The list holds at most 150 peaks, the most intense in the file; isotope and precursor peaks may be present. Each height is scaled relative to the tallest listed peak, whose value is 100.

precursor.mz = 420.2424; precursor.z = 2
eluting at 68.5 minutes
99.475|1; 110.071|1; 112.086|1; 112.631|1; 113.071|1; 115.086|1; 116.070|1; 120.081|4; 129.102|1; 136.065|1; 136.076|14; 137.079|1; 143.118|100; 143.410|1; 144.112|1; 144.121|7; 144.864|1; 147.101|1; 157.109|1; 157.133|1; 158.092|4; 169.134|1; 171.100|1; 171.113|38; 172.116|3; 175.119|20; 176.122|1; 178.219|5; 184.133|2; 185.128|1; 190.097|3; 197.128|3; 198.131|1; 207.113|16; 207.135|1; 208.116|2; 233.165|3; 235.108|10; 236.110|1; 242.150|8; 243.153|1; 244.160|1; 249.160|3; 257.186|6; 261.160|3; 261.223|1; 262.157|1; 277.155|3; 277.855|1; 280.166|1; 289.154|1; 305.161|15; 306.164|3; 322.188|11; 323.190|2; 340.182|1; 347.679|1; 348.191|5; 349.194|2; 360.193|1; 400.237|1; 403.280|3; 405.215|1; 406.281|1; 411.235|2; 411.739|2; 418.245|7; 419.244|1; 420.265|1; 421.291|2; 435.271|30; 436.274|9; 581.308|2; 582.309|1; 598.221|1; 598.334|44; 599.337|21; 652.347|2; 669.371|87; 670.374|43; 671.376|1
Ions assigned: 175.119 (y1), 435.271 (y3), 598.334 (y4), 669.371 (y5), 171.113 (b2), 242.150 (b3), 405.215 (b4), 157.109 (y1-H2O), 158.092 (y1-NH3), 418.245 (y3-NH3), 581.308 (y4-NH3), 652.347 (y5-NH3), 143.118 (a2), 411.235 (p-H2O++), 207.113 (internal-AY-CO), 233.165 (internal-FL-CO), 235.108 (internal-AY), 261.160 (internal-FL), 112.086 (imm R-NH3), 120.081 (imm F), 136.076 (imm Y), 137.079 (imm Y 13C), 144.121 (a2 13C), 172.116 (b2 13C), 176.122 (y1 13C), 208.116 (internal-AY-CO 13C), 236.110 (internal-AY 13C), 243.153 (b3 13C), 419.244 (y3-NH3 13C), 436.274 (y3 13C), 582.309 (y4-NH3 13C), 599.337 (y4 13C), 670.374 (y5 13C), 671.376 (y5 13C2)
First choice: VAAYFLR
Conf.: low
Could also be: VAYAFLR, very low

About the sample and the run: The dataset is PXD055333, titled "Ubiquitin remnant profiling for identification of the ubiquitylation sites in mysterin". Taxonomy: Homo sapiens. Conditions of this sample: strain: HEK293T; material: cells; genotype: mysterin RING finger and ATPase mutant (H4014N/K2426A/K2775A) overexpression; extract: K-ε-GG ubiquitin remnant peptide enrichment. Protease: trypsin. The instrument in this experiment was Orbitrap Fusion Lumos; ions were fragmented by HCD.